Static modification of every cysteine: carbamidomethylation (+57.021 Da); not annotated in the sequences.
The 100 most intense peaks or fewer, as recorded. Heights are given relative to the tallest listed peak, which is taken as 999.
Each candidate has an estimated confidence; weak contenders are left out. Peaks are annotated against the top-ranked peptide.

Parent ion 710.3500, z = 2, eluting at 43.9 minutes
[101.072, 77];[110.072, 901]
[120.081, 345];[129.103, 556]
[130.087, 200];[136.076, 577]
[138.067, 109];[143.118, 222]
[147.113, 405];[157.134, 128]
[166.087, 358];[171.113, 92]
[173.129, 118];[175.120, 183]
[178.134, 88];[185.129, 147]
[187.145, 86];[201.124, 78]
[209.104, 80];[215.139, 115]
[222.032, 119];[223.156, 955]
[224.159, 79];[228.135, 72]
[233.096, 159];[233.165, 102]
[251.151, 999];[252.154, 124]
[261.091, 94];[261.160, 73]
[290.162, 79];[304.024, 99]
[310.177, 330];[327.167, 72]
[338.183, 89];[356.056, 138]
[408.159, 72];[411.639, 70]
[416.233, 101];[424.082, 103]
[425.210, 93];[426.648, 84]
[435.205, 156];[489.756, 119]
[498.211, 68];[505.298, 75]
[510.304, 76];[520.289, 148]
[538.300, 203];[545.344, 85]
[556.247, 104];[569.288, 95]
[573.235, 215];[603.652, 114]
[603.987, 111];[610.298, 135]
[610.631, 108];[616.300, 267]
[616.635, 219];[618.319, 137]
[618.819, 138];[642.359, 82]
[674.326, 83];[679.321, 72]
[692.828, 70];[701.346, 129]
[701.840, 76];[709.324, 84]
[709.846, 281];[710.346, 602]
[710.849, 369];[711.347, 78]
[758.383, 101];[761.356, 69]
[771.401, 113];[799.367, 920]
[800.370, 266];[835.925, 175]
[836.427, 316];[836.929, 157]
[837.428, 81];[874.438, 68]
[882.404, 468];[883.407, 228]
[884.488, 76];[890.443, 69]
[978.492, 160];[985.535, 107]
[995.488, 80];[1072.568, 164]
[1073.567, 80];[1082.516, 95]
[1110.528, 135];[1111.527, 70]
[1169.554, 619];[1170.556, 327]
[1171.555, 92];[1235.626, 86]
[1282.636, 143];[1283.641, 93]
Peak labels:
147.113	y1 +K
310.177	y2 +Y
556.247	y4 +MD
882.404	y7 +PTQ
1082.516	y9 +SL
1169.554	y10 +S
1282.636	y11 +L
251.151	b2 +HL
338.183	b3 +S
538.300	b5 +SL
1110.528	b10
129.103	y1-H2O
130.087	y1-NH3
520.289	b5-H2O
223.156	a2
510.304	a5
701.346	parent-H2O(2+)
327.167	internal PTQ
573.235	internal PTQMD
101.072	Imm-Q
110.072	Imm-H
136.076	Imm-Y
224.159	a2 isotope
252.154	b2 isotope
883.407	y7 isotope
1111.527	b10 isotope
1170.556	y10 isotope
1171.555	y10 2nd isotope
1283.641	y11 isotope
Sequence: HLSSLPTQMDYK (confidence 0.99)
Modified residues: none | Chemical formula: C62H98N16O20S | Mass error: -0.7 ppm | Share of listed intensity explained: 45% | From protein: Signal peptidase complex subunit 1 (SPCS1, Q9Y6A9) | Species: Homo sapiens

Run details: The sample was obtained from Homo sapiens. Conditions of this sample: material: bladder tissue; method: LC-MS/MS, Q Exactive HF. Fragmentation = HCD.